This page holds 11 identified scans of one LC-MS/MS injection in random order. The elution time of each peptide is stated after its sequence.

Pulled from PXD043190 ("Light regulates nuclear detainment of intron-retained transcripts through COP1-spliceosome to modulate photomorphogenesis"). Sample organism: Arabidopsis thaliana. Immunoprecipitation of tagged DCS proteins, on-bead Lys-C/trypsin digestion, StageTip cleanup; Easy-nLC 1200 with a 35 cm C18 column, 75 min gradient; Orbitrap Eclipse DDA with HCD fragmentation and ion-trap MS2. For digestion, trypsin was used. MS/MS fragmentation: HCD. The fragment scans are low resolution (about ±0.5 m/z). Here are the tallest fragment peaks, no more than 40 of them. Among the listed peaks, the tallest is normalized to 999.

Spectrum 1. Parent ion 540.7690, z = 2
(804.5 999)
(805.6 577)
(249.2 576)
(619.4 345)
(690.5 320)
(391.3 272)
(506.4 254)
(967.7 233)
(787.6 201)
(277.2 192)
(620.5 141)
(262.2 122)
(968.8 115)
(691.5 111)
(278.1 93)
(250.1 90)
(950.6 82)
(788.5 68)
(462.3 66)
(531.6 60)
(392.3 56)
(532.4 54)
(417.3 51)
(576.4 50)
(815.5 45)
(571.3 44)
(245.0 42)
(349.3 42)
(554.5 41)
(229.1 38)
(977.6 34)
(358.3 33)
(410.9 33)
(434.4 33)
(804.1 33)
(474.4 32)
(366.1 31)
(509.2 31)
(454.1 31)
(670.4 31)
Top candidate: LYNAIDESR
Posterior probability: 0.99
Peak annotations: a2 at 249.2, y2 at 262.2, b2 at 277.2, y3 or b3 at 391.3, a4 at 434.4, b4 at 462.3, y4 at 506.4, y5 at 619.4, y5 M+1 at 620.5, y6 at 690.5, y6 M+1 at 691.5, y7-NH3 at 787.6, y7-NH3 M+1 at 788.5, y7 at 804.5, y7 M+1 at 805.6, y8-NH3 at 950.6, y8 at 967.7, y8 M+1 at 968.8
Recorded at 32.7 min

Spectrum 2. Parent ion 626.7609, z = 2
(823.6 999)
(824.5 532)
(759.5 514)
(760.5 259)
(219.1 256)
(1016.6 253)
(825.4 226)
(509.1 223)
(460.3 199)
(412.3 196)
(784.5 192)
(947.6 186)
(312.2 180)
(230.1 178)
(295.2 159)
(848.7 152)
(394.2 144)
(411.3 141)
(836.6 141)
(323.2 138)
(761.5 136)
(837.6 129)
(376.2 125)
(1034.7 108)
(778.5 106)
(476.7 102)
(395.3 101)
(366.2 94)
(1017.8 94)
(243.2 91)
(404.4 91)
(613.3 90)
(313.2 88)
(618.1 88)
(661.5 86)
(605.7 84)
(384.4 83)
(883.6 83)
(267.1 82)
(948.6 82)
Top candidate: LM(+15.99)DVHGDYSAE
Posterior probability: 0.98
Peak annotations: y2 at 219.1, b2-H2O at 243.2, b3 at 376.2, p-H2O++ at 618.1, y7 at 778.5, b7 at 784.5, b8 at 947.6, b8 M+1 at 948.6, b9-H2O at 1016.6, b9-H2O M+1 at 1017.8, b9 at 1034.7
Recorded at 29.7 min

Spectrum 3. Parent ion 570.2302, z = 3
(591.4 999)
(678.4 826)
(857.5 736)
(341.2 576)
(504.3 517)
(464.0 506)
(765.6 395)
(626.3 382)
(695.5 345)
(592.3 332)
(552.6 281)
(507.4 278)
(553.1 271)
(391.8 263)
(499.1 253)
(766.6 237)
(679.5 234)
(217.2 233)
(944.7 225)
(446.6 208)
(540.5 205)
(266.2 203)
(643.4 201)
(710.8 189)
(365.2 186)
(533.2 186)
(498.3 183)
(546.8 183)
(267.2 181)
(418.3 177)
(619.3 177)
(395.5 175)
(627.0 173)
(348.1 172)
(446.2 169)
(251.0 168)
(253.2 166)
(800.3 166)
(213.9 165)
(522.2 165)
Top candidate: SEQHGSSSGSSSSYGQH
Posterior probability: 0.99
Peak annotations: b2 at 217.2, y2-H2O at 266.2, y3 at 341.2, b8-H2O++ at 391.8, y9-H2O++ at 446.2, b10-H2O++ at 464.0, y10++ at 499.1, y4 at 504.3, b11-H2O++ at 507.4, b5-NH3 at 522.2, y5 at 591.4, y5 M+1 at 592.3, b6 at 626.3, y6 at 678.4, y6 M+1 at 679.5, y7 at 765.6, y7 M+1 at 766.6, b9 at 857.5
Recorded at 17.6 min

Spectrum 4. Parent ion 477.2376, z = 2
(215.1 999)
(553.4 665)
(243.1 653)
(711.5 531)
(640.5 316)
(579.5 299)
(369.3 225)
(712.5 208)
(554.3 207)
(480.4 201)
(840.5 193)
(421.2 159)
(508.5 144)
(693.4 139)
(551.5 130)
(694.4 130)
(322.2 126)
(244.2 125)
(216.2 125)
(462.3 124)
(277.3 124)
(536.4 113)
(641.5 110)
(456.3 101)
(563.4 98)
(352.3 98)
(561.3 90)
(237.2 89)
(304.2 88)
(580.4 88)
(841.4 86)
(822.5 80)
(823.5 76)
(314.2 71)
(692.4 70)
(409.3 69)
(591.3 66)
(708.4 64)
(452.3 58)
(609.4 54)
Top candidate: LEASPSHVN
Posterior probability: 0.99
Peak annotations: a2 at 215.1, b2 at 243.1, y5++ at 277.3, b3 at 314.2, y3-NH3 at 352.3, y3 at 369.3, y4 at 456.3, b5-H2O at 480.4, y5-NH3 at 536.4, y5 at 553.4, y5 M+1 at 554.3, y6 at 640.5, y6 M+1 at 641.5, y7-H2O at 693.4, y7 at 711.5, y7 M+1 at 712.5, y8-H2O at 822.5, y8 at 840.5, y8 M+1 at 841.4
Recorded at 23.2 min

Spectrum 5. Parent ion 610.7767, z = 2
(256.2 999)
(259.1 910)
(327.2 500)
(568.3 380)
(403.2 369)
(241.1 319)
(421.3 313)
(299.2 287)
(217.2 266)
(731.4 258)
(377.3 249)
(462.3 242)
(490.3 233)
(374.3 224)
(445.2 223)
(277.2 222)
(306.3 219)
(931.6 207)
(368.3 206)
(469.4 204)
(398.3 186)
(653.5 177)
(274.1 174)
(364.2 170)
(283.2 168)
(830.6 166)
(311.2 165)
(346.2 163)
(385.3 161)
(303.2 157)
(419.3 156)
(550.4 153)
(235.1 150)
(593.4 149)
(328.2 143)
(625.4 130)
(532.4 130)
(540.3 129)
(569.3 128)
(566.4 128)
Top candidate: ALAAYYFGSEE
Posterior probability: 0.99
Peak annotations: b3 at 256.2, y2-H2O at 259.1, y2 at 277.2, b4 at 327.2, y3-H2O at 346.2, y3 at 364.2, y4-H2O at 403.2, y4 at 421.3, a5 at 462.3, b5 at 490.3, y5 at 568.3, y5 M+1 at 569.3, a6 at 625.4, b6 at 653.5, y6 at 731.4
Recorded at 57.2 min

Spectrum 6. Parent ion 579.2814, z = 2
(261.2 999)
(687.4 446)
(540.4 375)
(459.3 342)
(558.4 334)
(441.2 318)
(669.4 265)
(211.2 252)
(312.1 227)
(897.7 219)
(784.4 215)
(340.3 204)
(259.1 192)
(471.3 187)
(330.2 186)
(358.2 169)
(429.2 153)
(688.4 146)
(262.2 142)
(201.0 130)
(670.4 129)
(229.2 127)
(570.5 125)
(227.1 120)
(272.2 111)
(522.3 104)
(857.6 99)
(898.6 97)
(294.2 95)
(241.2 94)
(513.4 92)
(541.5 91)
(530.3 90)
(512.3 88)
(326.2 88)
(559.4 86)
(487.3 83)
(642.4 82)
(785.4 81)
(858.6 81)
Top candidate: EAEEVEPILE
Posterior probability: 0.99
Peak annotations: b2 at 201.0, y2 at 261.2, b3-H2O at 312.1, b3 at 330.2, b4-H2O at 441.2, b4 at 459.3, y4 at 471.3, a5 at 530.3, b5 at 558.4, b5 M+1 at 559.4, p-H2O++ at 570.5, b6-H2O at 669.4, b6-H2O M+1 at 670.4, b6 at 687.4, b6 M+1 at 688.4, b7 at 784.4, b7 M+1 at 785.4
Recorded at 51.2 min

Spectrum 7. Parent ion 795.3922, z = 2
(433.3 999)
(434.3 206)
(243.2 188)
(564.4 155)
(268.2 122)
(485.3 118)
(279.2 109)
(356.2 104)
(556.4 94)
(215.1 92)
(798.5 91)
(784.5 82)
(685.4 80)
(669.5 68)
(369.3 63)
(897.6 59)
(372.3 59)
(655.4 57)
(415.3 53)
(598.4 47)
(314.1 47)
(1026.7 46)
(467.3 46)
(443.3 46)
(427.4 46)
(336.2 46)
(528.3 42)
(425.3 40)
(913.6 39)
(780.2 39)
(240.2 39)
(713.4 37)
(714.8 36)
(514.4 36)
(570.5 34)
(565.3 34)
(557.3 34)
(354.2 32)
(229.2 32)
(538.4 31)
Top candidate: LELELAEVEMPGLM(+15.99)
Posterior probability: 0.99
Peak annotations: a2 at 215.1, b2 at 243.2, y2 at 279.2, y3 at 336.2, b3 at 356.2, y4-H2O at 415.3, y4 at 433.3, y4 M+1 at 434.3, b4-H2O at 467.3, b4 at 485.3, y5 at 564.4, y5 M+1 at 565.3, a5 at 570.5, b5 at 598.4, b6 at 669.5, b7 at 798.5, b8 at 897.6, b9 at 1026.7
Recorded at 75.5 min

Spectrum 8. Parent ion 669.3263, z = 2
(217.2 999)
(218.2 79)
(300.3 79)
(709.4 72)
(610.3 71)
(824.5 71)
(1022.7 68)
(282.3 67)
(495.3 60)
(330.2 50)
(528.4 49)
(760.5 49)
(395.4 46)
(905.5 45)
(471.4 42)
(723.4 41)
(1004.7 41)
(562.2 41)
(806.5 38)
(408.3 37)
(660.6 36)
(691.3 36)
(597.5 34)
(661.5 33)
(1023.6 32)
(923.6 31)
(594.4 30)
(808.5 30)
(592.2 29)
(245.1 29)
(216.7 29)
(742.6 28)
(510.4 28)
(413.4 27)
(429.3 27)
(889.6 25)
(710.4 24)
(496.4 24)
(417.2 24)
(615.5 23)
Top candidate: VVTIDSYEDVPT
Posterior probability: 0.99
Peak annotations: y2 at 217.2, b3-H2O at 282.3, b3 at 300.3, b4-H2O at 395.4, b4 at 413.4, b5-H2O at 510.4, b5 at 528.4, b6-H2O at 597.5, b6 at 615.5, y6 at 723.4, b7-H2O at 760.5, b8-H2O at 889.6, b9 at 1022.7, b9 M+1 at 1023.6
Recorded at 52.9 min

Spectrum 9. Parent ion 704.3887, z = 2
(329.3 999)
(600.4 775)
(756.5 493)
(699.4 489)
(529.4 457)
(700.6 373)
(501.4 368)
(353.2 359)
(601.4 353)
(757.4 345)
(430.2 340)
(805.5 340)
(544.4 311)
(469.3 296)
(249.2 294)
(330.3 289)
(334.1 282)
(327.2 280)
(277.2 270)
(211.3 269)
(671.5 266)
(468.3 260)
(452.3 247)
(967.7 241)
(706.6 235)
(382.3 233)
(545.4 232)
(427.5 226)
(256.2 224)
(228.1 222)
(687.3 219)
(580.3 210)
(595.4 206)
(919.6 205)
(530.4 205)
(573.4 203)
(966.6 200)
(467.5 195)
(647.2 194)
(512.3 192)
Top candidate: VGVAMAAVGPIIYF
Posterior probability: 0.99
Peak annotations: a3 at 228.1, b3 at 256.2, b4 at 327.2, y2 at 329.3, a6 at 501.4, b6 at 529.4, b6 M+1 at 530.4, b7 at 600.4, b7 M+1 at 601.4, a8 at 671.5, b8 at 699.4, b9 at 756.5, b11 at 966.6
Recorded at 83.7 min

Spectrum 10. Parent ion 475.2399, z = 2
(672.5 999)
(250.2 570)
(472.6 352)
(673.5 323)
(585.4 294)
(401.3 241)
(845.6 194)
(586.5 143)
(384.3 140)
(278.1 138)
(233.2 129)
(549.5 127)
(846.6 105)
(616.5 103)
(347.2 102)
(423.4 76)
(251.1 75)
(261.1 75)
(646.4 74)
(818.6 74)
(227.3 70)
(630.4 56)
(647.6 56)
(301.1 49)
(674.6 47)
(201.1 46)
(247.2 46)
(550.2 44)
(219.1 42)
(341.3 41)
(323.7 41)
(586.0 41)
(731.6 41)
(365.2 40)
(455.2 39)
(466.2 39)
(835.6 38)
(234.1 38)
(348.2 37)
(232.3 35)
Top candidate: NYSLAPER
Posterior probability: 0.99
Peak annotations: a2 at 250.2, b2 at 278.1, b3-H2O at 347.2, b3 at 365.2, y3-NH3 at 384.3, y3 at 401.3, b5 at 549.5, y5 at 585.4, b6 at 646.4, y6 at 672.5, y6 M+1 at 673.5, y7 at 835.6
Recorded at 31.5 min

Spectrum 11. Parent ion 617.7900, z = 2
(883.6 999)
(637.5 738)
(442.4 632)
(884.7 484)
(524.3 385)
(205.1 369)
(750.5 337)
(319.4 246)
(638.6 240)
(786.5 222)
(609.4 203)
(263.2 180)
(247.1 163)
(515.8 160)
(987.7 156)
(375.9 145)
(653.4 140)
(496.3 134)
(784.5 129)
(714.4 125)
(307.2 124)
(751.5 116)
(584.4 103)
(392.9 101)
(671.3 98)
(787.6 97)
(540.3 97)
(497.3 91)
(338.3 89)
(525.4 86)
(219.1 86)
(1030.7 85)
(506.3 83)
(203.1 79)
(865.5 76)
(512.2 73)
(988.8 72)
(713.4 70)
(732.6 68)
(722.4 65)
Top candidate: GFFPSDSHLLD
Posterior probability: 0.99
Peak annotations: b2 at 205.1, y2 at 247.1, y8++ at 442.4, y9++ at 515.8, y5 at 584.4, y7 at 786.5, y7 M+1 at 787.6, y8-H2O at 865.5, y8 at 883.6, y8 M+1 at 884.7, y9 at 1030.7
Recorded at 59.0 min